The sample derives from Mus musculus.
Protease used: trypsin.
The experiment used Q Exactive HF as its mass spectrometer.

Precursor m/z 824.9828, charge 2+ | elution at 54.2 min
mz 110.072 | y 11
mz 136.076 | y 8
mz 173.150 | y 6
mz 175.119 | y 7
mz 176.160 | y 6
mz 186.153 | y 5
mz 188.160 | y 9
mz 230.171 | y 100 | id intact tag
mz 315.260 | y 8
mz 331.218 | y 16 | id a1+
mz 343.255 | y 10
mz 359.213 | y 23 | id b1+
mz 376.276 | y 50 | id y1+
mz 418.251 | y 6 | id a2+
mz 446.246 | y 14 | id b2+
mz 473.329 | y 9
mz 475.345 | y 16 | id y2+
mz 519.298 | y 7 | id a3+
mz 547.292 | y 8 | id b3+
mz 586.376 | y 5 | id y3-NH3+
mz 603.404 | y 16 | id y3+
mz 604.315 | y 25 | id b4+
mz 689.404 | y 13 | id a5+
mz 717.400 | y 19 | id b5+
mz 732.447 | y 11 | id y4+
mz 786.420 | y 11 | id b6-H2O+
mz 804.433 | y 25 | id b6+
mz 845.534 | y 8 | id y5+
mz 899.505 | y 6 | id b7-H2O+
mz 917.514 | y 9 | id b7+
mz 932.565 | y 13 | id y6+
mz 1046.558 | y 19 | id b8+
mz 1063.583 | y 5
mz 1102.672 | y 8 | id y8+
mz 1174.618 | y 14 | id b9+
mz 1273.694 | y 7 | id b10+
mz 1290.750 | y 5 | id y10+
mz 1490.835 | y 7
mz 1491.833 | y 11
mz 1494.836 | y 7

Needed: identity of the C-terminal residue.
It is lysine (K).

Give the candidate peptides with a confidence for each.
(+229.16)-ESTGLSLEQVK(+229.16)
How sure: 99%

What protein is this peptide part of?
Sarcoplasmic/endoplasmic reticulum calcium ATPase 2 (Atp2a2, O55143), residues 20 to 30.

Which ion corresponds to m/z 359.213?
You are looking at b1+ at m/z 359.213, which corresponds to the first residue (E), charge 1+.